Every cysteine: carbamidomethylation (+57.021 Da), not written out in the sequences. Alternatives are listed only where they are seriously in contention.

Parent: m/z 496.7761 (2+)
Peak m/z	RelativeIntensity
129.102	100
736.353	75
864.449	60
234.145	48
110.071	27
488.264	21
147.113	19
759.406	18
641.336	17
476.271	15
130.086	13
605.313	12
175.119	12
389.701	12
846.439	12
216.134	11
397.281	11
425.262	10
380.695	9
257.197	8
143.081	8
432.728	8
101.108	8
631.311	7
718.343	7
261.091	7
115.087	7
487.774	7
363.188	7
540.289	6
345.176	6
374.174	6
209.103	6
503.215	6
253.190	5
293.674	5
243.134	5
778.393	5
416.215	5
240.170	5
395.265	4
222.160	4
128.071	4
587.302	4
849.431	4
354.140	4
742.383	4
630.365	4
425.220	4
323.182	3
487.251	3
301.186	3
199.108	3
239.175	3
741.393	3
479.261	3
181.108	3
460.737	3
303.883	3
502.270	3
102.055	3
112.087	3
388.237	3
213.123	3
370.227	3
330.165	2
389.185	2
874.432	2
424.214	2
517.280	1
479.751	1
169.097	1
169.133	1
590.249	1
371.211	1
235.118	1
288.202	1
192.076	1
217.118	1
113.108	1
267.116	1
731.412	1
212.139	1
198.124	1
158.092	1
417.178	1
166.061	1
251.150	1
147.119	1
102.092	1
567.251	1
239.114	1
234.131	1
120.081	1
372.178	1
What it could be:
1) KKMELESK, 99%
Monoisotopic mass: 991.5372 Da | Mass error: +0.4 ppm | Backbone bonds with an ion: 7 of 7 | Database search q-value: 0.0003 | Protein match: Ryanodine receptor 2 (RYR2, Q92736) | Organism: Homo sapiens | Stretches of unproven order: none
Annotation: a1 101.108 | immonium E 102.055 | y1-H2O 129.102 | y1-NH3 130.086 | y1 147.113 | y2-H2O 216.134 | y2-NH3 217.118 | y2 234.145 | b2-NH3 240.170 | int. EL 243.134 | b2 257.197 | int. ME 261.091 | int. LES 330.165 | y3-H2O 345.176 | y3 363.188 | b3-H2O 370.227 | b3-NH3 371.211 | int. ELE 372.178 | int. MEL 374.174 | b3 388.237 | int. KME 389.185 | y7-NH3²⁺ 424.214 | y7²⁺ 432.728 | y4 476.271 | p-H2O²⁺ 487.774 | p-NH3²⁺ 488.264 | int. KMEL 502.270 | int. MELE 503.215 | b4 517.280 | y5-H2O 587.302 | y5 605.313 | b5 630.365 | y6-H2O 718.343 | a6 731.412 | y6 736.353 | b6-H2O 741.393 | b6-NH3 742.383 | b6 759.406 | b7 846.439 | y7 864.449

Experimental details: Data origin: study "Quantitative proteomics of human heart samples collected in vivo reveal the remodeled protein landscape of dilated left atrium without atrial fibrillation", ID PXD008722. Sampled organism(s): Homo sapiens. The sample: material: right atrium biopsy; clinical group: mitral valve regurgitation; fraction: 10. Proteins were digested with trypsin. Acquisition details: instrument Q Exactive, fragmentation HCD.